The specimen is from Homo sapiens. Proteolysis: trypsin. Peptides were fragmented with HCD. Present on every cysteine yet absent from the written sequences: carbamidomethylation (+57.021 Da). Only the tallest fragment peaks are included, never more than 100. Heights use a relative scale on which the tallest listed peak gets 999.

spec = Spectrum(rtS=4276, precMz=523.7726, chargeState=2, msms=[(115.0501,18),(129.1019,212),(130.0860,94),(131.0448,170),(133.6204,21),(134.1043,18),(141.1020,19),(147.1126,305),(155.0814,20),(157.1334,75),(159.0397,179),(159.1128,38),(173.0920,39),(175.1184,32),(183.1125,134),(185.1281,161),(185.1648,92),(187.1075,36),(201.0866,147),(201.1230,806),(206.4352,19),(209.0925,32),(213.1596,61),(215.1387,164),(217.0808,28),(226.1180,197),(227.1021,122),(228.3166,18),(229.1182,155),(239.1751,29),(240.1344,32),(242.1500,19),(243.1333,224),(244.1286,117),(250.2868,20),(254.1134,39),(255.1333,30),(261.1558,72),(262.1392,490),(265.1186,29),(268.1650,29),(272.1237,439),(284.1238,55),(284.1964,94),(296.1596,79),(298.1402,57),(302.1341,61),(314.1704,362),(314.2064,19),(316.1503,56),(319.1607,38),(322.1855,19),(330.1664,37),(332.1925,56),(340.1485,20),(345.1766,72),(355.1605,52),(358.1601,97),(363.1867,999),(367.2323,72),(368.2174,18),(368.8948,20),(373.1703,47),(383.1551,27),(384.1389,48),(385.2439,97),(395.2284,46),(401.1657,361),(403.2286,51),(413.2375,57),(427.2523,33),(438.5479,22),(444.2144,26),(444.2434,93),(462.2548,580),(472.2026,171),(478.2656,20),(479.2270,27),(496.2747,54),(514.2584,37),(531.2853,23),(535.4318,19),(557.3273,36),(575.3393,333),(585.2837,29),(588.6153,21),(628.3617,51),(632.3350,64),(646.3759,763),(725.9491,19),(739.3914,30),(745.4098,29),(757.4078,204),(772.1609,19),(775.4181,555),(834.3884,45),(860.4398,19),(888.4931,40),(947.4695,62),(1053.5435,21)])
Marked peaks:
y1	147.1126
y2	262.1392
y3	363.1867
y4	462.2548
y5	575.3393
y6	646.3759
y7	775.4181
b1	159.0397
b2	272.1237
b3	401.1657
b4	472.2026
b5	585.2837
y1-H2O	129.1019
y1-NH3	130.0860
y3-H2O	345.1766
y4-H2O	444.2434
y5-H2O	557.3273
y6-H2O	628.3617
y7-H2O	757.4078
b2-H2O	254.1134
b3-H2O	383.1551
a1	131.0448
a2	244.1286
a3	373.1703
int. AL-CO	157.1334
int. EA-CO	173.0920
int. VT-H2O	183.1125
int. AL	185.1281
int. LV-CO	185.1648
int. EA	201.0866
int. VT	201.1230
int. LV	213.1596
int. LE-CO	215.1387
int. TD	217.0808
int. LE	243.1333
int. ALV	284.1964
int. LEA-H2O	296.1596
int. VTD-H2O	298.1402
int. LEA	314.1704
int. LVT	314.2064
int. VTD	316.1503
int. ALVT	385.2439
int. EALV	413.2375
int. LEAL	427.2523
Top hit: (+43.01)-DLEALVTDK 0.99
Mods: carbamylation on the N-terminus
Chemical formula: C44H75N11O18
Error: +1.4 ppm
Matched intensity: 80%
Bond coverage: 8 of 8
Source protein: Phosphoglucomutase-like protein 5 (PGM5, Q15124)
Residues: 449-457
Precursor neutral mass: 1045.531 Da
Residues whose order the peaks leave open: none